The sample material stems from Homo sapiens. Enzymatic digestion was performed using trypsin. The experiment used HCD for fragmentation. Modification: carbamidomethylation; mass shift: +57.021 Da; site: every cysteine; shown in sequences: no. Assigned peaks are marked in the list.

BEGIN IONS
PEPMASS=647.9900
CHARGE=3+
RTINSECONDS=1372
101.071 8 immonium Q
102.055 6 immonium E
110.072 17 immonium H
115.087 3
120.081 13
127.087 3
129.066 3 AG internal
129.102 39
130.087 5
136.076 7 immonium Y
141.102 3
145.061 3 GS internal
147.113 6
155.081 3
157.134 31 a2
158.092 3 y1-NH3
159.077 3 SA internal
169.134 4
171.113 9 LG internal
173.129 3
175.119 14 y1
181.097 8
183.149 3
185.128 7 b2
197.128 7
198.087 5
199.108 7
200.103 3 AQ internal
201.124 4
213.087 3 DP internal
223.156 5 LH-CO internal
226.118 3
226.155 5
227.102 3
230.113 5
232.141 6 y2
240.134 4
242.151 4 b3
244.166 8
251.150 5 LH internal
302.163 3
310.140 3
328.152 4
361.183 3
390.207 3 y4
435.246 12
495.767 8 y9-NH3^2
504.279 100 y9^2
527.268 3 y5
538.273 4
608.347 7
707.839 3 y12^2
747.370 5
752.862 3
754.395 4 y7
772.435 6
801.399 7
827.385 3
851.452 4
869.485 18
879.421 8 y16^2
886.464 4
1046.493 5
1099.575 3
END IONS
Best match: ALGSAQYEDPRNLHSAGR
Estimated probability: 99%
Modified residues: none
Precursor error: +1.5 ppm
Matched intensity: 52%
Organism: Homo sapiens
Stretches of unproven order: A1-L2, S4-Q6, Y7-D9, P10-R11, N12-L13, S15-A16